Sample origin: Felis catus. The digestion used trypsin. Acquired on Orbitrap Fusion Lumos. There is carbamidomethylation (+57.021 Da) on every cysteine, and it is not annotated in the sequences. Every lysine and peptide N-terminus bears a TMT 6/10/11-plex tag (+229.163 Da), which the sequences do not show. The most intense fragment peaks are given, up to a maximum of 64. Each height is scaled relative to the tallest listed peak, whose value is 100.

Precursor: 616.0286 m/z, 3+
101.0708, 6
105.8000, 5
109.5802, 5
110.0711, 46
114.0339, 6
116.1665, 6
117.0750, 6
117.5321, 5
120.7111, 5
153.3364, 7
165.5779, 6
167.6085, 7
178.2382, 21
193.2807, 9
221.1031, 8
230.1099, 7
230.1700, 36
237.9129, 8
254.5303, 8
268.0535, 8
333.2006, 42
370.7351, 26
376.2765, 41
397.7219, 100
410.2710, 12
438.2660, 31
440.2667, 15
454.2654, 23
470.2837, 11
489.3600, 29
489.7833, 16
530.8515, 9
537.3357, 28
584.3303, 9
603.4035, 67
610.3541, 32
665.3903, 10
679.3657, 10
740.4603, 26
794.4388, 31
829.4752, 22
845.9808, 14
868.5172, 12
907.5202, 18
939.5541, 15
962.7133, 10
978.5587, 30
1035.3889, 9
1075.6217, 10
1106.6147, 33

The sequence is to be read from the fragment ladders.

With a charge of 3+, the precursor at m/z 616.0286 amounts to 1845.064 Da as a neutral molecule.

y series, reading in from the C-terminus, initial value water plus a proton (19.018):
y1 376.2765: +357.2587 = K(+229.16)
y2 489.3600: +113.0835 = L/I
y3 603.4035: +114.0435 = N
y4 740.4603: +137.0568 = H
y5 868.5172: +128.0569 = Q
y6 939.5541: +71.0369 = A
Interval from the last y ion to the full peptide (MH+): 906.52 = a gap, not read here

b series from the N-terminal end, starting value H+ (1.007):
b2 438.2660: +437.2587 = a gap that fits A + H, after taking off the terminal +229.16 (order open)
b3 537.3357: +99.0697 = V
b4 665.3903: +128.0546 = Q
b5 794.4388: +129.0485 = E
b6 907.5202: +113.0814 = L/I
b7 978.5587: +71.0385 = A
b8 1106.6147: +128.0560 = Q

Combined: [437.2587]VQELAQHNLK. These steps give only the mass of each gap. I and L are not distinguished.

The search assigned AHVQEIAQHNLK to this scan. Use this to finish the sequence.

The gap of 437.2587 is [TMT6plex]-AH, calculated 437.259.
Peptide mass: 1845.063 Da (calculated).

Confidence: confident
What each peak is: 397.7219 b5++, 603.4035 y3, 110.0711 Imm-H, 333.2006 b4++, 376.2765 y1, 230.1700 cleaved tag, 1106.6147 b8, 610.3541 p-NH3+++, 438.2660 b2, 794.4388 b5, 978.5587 b7, 489.3600 y2, 537.3357 b3, 740.4603 y4, 370.7351 y4++, 454.2654 b6++, 907.5202 b6, 489.7833 b7++, 939.5541 y6, 410.2710 a2, 868.5172 y5, 470.2837 y6++, 679.3657 b10++, 665.3903 b4, 101.0708 Imm-Q